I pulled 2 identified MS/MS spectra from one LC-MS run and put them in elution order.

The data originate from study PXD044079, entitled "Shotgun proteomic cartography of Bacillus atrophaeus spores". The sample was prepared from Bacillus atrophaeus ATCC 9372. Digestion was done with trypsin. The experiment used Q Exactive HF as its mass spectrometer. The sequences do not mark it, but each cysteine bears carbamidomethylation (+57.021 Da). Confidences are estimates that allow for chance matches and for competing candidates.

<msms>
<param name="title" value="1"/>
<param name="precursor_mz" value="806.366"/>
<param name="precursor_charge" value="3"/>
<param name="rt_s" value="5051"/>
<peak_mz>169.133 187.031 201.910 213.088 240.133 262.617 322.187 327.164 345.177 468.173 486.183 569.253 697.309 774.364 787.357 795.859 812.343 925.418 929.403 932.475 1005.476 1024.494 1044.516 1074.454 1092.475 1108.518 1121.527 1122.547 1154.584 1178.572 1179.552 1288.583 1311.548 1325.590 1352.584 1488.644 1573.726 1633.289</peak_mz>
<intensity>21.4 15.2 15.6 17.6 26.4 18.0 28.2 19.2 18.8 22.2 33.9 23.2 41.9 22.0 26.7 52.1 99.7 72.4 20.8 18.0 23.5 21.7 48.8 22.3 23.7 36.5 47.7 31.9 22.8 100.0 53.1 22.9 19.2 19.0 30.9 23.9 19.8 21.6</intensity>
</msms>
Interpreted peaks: y5 at 569.25; y6 at 697.31; y7 at 812.34; y8 at 925.42; y9 at 1024.49; y10 at 1121.53; y11 at 1178.57; y12 at 1325.59; y13 at 1488.64; b4 at 345.18; b10 at 929.40; b11 at 1092.48; b3-H2O at 240.13; b4-H2O at 327.16; b11-H2O at 1074.45
Interpretation: VSASPDSADVYM(ox)GPVIDQGSYDK, 90%
PTMs: oxidation on M12
Elemental formula: C103H157N25O40S
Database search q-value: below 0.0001
Species: Bacillus atrophaeus
Measured neutral mass: 2416.076 Da

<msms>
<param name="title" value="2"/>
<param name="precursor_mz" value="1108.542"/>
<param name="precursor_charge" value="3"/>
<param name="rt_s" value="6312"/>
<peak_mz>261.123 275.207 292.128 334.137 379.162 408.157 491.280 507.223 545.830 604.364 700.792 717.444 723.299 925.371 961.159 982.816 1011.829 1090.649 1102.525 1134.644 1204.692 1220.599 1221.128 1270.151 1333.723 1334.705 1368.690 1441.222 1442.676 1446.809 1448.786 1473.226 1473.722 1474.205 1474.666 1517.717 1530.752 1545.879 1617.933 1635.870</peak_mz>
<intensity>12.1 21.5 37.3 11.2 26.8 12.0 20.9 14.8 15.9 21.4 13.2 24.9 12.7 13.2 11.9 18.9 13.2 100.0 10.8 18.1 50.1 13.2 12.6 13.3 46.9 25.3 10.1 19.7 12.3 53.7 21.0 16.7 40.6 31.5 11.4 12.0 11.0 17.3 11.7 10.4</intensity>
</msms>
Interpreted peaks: y2 at 275.21; y4 at 491.28; y5 at 604.36; y6 at 717.44; y9 at 1090.65; y9 2+ at 545.83; y10 at 1204.69; y11 at 1333.72; y12 at 1446.81; y13 at 1545.88; y25 2+ at 1473.23; b3 at 292.13; b4 at 379.16; y25-CH4SO 2+ at 1441.22; precursor-H2O 3+ at 1102.53; int. PY at 261.12; int. PYM(ox) at 408.16; int. PYM(ox)V at 507.22; int. PYM(ox)VTD at 723.30; y25 2+ isotope at 1473.72
Interpretation: GYASPYM(ox)VTDSDKM(ox)EAVLENPYILITDKK, 90%
PTMs: oxidation on M7 and oxidation on M14
Elemental formula: C147H231N33O50S2
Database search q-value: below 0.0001
Species: Bacillus atrophaeus
Measured neutral mass: 3322.604 Da